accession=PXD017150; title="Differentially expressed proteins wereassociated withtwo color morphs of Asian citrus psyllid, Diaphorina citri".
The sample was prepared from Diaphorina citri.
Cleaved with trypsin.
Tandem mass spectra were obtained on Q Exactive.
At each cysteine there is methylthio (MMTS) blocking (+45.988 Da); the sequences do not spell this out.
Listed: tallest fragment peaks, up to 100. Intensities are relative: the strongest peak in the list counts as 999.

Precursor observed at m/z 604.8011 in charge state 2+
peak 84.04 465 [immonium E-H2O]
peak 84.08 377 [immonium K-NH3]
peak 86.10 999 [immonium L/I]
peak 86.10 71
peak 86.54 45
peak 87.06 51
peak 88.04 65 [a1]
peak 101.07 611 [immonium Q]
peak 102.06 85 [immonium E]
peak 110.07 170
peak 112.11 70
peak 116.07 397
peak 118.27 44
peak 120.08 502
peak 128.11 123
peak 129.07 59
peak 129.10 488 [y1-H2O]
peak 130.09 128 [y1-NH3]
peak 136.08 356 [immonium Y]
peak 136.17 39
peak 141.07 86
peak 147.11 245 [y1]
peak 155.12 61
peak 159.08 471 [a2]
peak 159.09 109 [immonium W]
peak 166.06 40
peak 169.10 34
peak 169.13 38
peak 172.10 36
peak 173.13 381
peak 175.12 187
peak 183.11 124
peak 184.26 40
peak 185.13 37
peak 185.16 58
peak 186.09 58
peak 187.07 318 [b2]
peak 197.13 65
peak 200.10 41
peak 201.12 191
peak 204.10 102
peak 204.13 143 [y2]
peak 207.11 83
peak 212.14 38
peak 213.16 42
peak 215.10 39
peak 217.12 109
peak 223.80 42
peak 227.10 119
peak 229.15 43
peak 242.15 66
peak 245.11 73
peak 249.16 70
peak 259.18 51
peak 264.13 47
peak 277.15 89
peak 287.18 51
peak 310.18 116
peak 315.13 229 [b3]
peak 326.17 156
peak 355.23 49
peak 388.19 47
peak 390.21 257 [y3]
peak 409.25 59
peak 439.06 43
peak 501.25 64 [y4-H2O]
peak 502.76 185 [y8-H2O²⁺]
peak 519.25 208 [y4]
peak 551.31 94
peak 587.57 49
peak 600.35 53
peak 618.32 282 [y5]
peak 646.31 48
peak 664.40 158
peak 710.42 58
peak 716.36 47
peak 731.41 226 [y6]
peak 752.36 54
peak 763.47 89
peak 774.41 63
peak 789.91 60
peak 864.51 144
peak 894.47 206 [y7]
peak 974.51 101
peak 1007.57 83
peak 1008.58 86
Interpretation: DAQYIVEWGK - 0.99
Molecular formula: C56H81N13O17; Monoisotopic mass: 1207.5873 Da; Share of listed intensity explained: 53%; Bonds covered: 8 of 9; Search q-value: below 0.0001; From protein: Lachesin-like (LOC103507544, A0A1S3CY61); Precursor neutral mass: 1207.588 Da